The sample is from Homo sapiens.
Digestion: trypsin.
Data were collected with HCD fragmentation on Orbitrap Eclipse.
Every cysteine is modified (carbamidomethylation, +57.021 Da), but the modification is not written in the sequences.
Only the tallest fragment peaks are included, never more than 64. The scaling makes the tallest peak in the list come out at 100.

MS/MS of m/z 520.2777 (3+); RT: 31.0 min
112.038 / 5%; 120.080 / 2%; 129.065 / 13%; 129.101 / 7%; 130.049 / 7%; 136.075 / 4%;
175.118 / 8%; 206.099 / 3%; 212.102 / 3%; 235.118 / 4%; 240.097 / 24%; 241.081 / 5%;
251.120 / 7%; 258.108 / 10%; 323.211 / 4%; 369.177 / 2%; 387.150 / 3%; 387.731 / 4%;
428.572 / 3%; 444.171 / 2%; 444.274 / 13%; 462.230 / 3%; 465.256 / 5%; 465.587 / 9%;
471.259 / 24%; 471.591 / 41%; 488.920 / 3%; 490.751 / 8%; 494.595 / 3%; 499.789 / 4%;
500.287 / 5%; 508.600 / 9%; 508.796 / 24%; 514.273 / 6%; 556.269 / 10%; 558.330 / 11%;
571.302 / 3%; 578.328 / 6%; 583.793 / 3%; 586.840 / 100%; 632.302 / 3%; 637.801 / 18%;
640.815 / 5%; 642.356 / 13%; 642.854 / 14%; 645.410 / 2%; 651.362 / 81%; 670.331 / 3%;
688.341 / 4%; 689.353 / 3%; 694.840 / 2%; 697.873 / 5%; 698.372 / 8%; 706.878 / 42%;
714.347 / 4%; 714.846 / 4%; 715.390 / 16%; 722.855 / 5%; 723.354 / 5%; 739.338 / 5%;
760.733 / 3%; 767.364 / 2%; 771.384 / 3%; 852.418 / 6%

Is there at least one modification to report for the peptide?
The answer is yes: acetylation on the N-terminus.

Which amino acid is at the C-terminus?
Arginine, written R.

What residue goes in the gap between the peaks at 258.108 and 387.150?
A residue mass of 129.043, that of glutamate (E), matches the observed gap of 129.042.

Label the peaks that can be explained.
[(586.840, "y10++"), (651.362, "y11++"), (706.878, "y12-NH3++"), (240.097, "b2-H2O+"), (508.796, "y8++"), (715.390, "y12++"), (642.854, "y11-H2O++ isotope"), (444.274, "y7++"), (642.356, "y11-H2O++"), (558.330, "y9++"), (556.269, "b10-H2O++"), (258.108, "b2+"), (175.118, "y1+"), (130.049, "b1+"), (514.273, "prec-H2O+++"), (578.328, "y10-NH3++"), (241.081, "b2-NH3+"), (500.287, "y4-NH3+"), (323.211, "y5++"), (387.731, "y6++"), (499.789, "y8-H2O++"), (387.150, "b3+"), (444.171, "b4+"), (645.410, "y5+")]

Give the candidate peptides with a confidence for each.
[+42.0106]-SQEGVELEKSVRR
Probability: 0.99

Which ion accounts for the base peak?
Peak at m/z 586.840, assigned y10++: the last 10 residues (GVELEKSVRR), charge 2+.